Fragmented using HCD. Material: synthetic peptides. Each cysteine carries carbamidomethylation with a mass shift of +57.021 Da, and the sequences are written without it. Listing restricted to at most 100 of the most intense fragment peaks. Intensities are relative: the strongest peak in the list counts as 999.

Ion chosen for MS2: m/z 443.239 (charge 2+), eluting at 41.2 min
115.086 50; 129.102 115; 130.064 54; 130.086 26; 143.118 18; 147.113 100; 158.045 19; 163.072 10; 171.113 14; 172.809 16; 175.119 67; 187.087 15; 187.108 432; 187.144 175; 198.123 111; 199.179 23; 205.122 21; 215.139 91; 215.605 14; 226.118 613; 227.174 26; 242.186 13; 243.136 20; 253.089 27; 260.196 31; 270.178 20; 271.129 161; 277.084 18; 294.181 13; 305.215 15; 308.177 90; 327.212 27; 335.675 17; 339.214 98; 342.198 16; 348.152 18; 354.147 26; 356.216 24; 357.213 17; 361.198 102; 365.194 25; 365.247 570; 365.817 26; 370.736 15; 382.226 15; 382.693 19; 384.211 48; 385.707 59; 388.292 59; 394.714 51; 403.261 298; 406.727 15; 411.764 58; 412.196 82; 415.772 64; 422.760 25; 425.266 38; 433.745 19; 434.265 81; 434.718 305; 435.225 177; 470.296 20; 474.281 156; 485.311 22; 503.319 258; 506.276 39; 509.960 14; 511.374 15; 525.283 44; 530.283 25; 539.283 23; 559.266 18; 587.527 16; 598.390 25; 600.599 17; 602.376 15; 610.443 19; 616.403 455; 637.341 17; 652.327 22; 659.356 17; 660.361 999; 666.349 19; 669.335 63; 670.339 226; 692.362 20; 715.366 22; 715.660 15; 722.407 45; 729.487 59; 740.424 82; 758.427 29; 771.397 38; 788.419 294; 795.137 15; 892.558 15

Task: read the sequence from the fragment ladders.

Charge 2+ and m/z 443.239 put the neutral mass of the precursor at 884.463 Da.

Reading from the C-terminal end, the y series starts at water plus a proton (19.018):
y1 175.119: +156.101 = R
y2 361.198: +186.079 = W
y3 474.281: +113.083 = L/I
y4 660.361: +186.080 = W
y5 788.419: +128.058 = Q
Spacing between the final y ion and MH+: 97.05 = P

Series: b; read from: N-terminus; start: a proton (1.007):
b2 226.118: +225.111 = a gap (could be P + Q, in either order)
b3 412.196: +186.078 = W
b4 525.283: +113.087 = L/I
Interval from the last b ion to the full peptide (MH+ less H2O): 342.18 = a gap (could be R + W, in either order)

Assigned peptide PQWLWR, theoretical mass 884.466 Da. Note that the steps do not separate L from I.

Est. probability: 0.95
Assignments: y1 175.119, a2 198.123, b2 226.118, y2 361.198, y5++ 394.714, b3 412.196, y3 474.281, b4 525.283, y4 660.361, y5-NH3 771.397, y5 788.419